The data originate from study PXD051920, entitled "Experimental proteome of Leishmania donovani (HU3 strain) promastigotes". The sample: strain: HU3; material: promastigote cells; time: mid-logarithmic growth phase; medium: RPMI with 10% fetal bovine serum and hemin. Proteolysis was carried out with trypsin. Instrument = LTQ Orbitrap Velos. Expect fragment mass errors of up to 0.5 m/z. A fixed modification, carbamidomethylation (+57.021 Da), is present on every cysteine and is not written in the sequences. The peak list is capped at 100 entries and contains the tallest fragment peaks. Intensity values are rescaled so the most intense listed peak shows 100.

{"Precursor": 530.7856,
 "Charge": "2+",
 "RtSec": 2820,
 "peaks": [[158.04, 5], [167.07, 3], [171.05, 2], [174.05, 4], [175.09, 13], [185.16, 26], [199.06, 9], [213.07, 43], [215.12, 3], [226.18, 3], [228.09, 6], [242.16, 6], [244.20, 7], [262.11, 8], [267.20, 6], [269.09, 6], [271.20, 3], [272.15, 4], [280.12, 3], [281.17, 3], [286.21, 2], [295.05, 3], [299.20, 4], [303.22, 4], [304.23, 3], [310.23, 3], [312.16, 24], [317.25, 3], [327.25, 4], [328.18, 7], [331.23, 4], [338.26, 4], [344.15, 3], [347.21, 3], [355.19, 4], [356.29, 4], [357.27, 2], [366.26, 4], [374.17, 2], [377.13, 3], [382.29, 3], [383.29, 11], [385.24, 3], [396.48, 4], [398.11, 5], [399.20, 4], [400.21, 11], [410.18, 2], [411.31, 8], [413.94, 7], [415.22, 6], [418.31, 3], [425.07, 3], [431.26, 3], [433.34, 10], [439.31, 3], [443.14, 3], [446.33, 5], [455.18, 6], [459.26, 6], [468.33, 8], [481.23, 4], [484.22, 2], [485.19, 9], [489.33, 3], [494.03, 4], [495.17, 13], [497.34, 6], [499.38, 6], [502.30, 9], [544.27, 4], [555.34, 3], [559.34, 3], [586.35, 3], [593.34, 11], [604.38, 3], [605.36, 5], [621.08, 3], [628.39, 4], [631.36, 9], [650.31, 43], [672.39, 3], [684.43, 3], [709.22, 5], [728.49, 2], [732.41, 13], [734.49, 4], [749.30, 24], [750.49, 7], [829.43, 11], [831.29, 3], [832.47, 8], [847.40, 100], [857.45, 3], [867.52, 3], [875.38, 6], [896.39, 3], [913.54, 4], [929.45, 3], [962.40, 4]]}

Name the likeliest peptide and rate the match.
#1 VLVVGCGNSR, 0.99

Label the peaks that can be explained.
158.04 y1-17; 175.09 y1; 185.16 a2; 213.07 b2; 262.11 y2; 312.16 b3; 383.29 a4; 411.31 b4; 415.22 y4-18; 433.34 y4; 468.33 b5; 593.34 y5; 628.39 b6; 650.31 y6; 749.30 y7; 750.49 y7 isotope

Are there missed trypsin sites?
No site was missed.